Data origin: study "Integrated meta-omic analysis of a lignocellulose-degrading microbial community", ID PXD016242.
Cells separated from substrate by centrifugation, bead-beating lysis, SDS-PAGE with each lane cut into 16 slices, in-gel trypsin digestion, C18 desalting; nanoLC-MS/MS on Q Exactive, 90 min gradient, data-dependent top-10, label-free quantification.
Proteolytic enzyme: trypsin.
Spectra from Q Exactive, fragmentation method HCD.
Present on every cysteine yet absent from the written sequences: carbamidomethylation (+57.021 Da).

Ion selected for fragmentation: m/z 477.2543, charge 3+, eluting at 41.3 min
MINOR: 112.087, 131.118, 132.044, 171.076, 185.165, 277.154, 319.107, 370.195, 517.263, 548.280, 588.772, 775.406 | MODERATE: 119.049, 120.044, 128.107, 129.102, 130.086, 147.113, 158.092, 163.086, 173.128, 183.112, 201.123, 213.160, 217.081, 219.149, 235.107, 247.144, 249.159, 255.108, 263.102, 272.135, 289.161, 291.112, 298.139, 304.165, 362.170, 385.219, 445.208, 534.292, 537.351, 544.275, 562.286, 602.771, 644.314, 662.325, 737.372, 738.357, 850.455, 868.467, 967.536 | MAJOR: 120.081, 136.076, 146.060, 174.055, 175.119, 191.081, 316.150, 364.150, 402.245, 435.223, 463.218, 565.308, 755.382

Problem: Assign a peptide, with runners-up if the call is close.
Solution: VTDFVIW(kyn)YLNR (highly likely, 90%)

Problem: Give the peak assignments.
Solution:
m/z 565.308: y4
m/z 120.081: immonium F
m/z 136.076: immonium Y
m/z 402.245: y3
m/z 463.218: b4
m/z 755.382: y5
m/z 364.150: int TDF
m/z 175.119: y1
m/z 435.223: a4
m/z 316.150: b3
m/z 263.102: int DF
m/z 289.161: y2
m/z 235.107: int DF-CO
m/z 173.128: a2
m/z 201.123: b2
m/z 272.135: y2-NH3
m/z 298.139: b3-H2O
m/z 868.467: y6
m/z 362.170: int DFV
m/z 247.144: int FV
m/z 217.081: int TD
m/z 562.286: b5
m/z 219.149: int FV-CO
m/z 738.357: y5-NH3
m/z 534.292: a5
m/z 183.112: b2-H2O
m/z 385.219: y3-NH3
m/z 249.159: int YL-CO
m/z 158.092: y1-NH3
m/z 445.208: b4-H2O
m/z 213.160: int VI
m/z 967.536: y7
m/z 544.275: b5-H2O
m/z 304.165: int IW(kyn)
m/z 185.165: int VI-CO
m/z 548.280: y4-NH3
m/z 112.087: immonium R-NH3
m/z 277.154: int YL